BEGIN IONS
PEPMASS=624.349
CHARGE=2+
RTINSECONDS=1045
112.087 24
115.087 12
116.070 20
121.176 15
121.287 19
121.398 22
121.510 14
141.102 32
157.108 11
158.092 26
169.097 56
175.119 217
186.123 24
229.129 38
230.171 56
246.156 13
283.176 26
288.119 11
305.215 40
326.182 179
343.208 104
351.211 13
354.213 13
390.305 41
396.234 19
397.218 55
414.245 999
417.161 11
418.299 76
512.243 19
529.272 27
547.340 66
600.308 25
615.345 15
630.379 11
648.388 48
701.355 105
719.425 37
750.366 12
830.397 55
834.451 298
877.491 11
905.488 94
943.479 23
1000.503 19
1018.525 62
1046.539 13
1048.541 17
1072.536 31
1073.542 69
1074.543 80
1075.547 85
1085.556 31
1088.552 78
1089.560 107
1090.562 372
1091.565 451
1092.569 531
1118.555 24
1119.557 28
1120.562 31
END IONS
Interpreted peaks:
* 175.119 = y1 +R
* 246.156 = y2 +A
* 343.208 = y3 +P
* 414.245 = y4 +A
* 529.272 = y5 +D
* 600.308 = y6 +A
* 701.355 = y7 +T
* 830.397 = y8 +E
* 418.299 = b1 +[TMTpro]-L
* 547.340 = b2 +E
* 648.388 = b3 +T
* 719.425 = b4 +A
* 834.451 = b5 +D
* 905.488 = b6 +A
* 157.108 = y1-H2O
* 158.092 = y1-NH3
* 229.129 = y2-NH3
* 326.182 = y3-NH3
* 396.234 = y4-H2O
* 397.218 = y4-NH3
* 512.243 = y5-NH3
* 630.379 = b3-H2O
* 390.305 = a1
* 877.491 = a6
* 615.345 = prec-H2O 2+
* 141.102 = internal AP-CO
* 169.097 = internal AP
* 288.119 = internal TAD
* 417.161 = internal ETAD
* 112.087 = Imm-R-NH3
* 305.215 = whole tag
Potential peptides:
1. [TMTpro]-LETADAPAR (secure)
Explained intensity: 55%
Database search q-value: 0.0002
Taxon: Homo sapiens
Neutral mass: 1246.683 Da
Order not fixed by the main ion series: none

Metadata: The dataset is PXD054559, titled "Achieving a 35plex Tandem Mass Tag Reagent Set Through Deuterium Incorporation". The sample material stems from Homo sapiens. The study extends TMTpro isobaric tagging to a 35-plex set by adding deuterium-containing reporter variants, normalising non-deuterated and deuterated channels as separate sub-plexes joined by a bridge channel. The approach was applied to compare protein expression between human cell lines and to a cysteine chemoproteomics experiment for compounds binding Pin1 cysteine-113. Recorded for this sample: material: cells. Protease for the digest: trypsin. MS/MS fragmentation: HCD.